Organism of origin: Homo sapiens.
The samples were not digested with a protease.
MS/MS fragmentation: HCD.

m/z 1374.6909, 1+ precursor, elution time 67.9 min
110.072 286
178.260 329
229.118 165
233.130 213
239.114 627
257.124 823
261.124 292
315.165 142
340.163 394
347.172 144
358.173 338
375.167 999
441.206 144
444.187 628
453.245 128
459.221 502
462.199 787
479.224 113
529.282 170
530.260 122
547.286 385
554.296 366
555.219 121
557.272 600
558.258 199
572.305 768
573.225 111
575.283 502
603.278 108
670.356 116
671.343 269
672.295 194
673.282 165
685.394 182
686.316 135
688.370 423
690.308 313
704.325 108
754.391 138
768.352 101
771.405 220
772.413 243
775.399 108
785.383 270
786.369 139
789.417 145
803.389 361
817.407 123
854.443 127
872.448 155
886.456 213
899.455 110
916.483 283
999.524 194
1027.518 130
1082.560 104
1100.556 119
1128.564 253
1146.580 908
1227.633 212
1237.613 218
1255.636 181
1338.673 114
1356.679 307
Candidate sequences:
#1 VEPYNSILTTHT: 99%
Modified residues: none; Elemental formula: C61H95N15O21; Monoisotopic mass: 1373.6827 Da; Share of listed intensity explained: 71%; Bonds covered: 9 of 11; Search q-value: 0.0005
Interpreted peaks:
| m/z | ion |
|---|---|
| 375.167 | internal-PYN |
| 1146.580 | y10 |
| 257.124 | y2 |
| 462.199 | internal-PYNS |
| 572.305 | y5 |
| 239.114 | y2-H2O |
| 459.221 | y4 |
| 575.283 | a5 |
| 688.370 | internal-PYNSIL |
| 340.163 | y3-H2O |
| 803.389 | b7 |
| 358.173 | y3 |
| 690.308 | b6 |
| 1356.679 | precursor-H2O |
| 261.124 | internal-PY |
| 110.072 | imm. H |
| 916.483 | b8 |
| 785.383 | b7-H2O |
| 1128.564 | y10-H2O |
| 772.413 | y7 |
| 1237.613 | b11-H2O |
| 233.130 | internal-PY-CO |
| 886.456 | y8 |
| 1227.633 | a11 |
| 672.295 | b6-H2O |
| 999.524 | b9-H2O |
| 685.394 | y6 |
| 1255.636 | b11 |
| 673.282 | b6-NH3 |
| 229.118 | b2 |
| 441.206 | y4-H2O |
| 315.165 | internal-NSI |
| 786.369 | b7-NH3 |
| 453.245 | internal-LTTH |
| 1100.556 | b10-H2O |
| 899.455 | b8-NH3 |
| 775.399 | a7 |
| 603.278 | b5 |